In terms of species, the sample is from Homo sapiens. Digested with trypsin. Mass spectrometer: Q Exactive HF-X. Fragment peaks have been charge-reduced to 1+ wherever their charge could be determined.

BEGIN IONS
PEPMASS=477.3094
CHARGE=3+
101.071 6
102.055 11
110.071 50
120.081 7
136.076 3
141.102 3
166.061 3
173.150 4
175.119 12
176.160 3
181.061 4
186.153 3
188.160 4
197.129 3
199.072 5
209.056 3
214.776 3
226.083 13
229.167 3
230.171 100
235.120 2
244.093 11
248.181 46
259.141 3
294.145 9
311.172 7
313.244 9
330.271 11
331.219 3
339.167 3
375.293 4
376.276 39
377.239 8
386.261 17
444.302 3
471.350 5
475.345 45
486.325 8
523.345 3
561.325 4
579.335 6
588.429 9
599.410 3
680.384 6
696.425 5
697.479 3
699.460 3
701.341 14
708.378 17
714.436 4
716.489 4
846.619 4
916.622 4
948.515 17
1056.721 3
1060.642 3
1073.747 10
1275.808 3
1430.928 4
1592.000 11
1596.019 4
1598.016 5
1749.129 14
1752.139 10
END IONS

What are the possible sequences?
ENIK(+229.16)QIVK(+229.16) (99%)

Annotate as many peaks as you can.
mz,ion
376.276,y1
475.345,y2
588.429,y3
716.489,y4
1073.747,y5
244.093,b2
714.436,b4
699.460,y4-NH3
1056.721,y5-NH3
226.083,b2-H2O
339.167,b3-H2O
696.425,b4-H2O
102.055,a1
599.410,IK(+229.16)Q internal
101.071,Imm-Q
230.171,whole tag

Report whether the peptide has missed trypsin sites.
Count: 1. Location: after K4.

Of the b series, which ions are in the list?
b2 and b4.

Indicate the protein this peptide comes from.
PAX3- and PAX7-binding protein 1 (PAXBP1, Q9Y5B6), residues 880 to 887.